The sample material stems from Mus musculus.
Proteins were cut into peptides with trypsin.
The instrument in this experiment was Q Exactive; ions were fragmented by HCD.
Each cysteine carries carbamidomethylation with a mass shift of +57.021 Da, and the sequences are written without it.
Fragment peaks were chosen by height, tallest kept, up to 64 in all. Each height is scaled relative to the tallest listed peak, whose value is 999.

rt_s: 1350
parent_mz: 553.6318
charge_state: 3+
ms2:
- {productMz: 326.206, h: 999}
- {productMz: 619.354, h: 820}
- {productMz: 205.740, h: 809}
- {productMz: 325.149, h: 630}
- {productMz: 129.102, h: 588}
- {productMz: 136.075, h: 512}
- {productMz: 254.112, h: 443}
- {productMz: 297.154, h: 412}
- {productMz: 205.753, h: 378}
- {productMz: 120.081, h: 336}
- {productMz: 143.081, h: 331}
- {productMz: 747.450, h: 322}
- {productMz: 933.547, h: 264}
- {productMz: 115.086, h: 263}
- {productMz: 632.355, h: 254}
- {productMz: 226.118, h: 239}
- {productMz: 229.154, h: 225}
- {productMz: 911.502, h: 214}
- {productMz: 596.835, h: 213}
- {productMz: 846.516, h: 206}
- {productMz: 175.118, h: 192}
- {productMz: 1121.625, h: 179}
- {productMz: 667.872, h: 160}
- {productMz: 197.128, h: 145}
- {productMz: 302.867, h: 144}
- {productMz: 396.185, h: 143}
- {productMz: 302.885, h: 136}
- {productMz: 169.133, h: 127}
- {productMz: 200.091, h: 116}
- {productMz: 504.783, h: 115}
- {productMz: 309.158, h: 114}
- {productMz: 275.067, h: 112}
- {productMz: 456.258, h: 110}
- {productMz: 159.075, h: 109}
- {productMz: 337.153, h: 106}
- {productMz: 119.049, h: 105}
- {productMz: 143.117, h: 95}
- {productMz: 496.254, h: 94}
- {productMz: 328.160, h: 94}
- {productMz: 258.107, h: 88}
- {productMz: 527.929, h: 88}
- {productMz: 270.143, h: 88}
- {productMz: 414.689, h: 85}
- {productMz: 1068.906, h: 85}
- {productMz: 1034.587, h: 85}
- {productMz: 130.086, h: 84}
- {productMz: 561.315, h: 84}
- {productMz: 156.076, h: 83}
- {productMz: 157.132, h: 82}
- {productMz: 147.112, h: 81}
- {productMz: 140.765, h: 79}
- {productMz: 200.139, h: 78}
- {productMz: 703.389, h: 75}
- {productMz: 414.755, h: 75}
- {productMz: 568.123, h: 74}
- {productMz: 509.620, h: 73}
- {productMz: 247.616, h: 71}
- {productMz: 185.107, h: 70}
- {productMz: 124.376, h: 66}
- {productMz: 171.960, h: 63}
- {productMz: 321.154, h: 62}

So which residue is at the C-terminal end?
Arginine, symbol R.

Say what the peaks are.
{"y1 +R": 175.118, "y5": 619.354, "y6 +K": 747.450, "y7 +V": 846.516, "y8 +S": 933.547, "y9 +T": 1034.587, "y10 +S": 1121.625, "y10++": 561.315, "y11++ +A": 596.835, "y12++ +A": 632.355, "y13++ +A": 667.872, "y14++ +A": 703.389, "b3 +[Gln->pyro-Glu]-QAA": 254.112, "b4 +A": 325.149, "b5 +A": 396.185, "y7-H2O++": 414.755, "a3": 226.118, "a4": 297.154, "Imm-F": 120.081}

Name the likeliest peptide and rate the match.
[Gln->pyro-Glu]-QAAAAAASTSVKPIFSR (confidence 99%)

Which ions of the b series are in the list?
b3, b4 and b5.

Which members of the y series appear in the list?
y1, y5, y6, y7, y8, y9, y10, y11, y12, y13 and y14.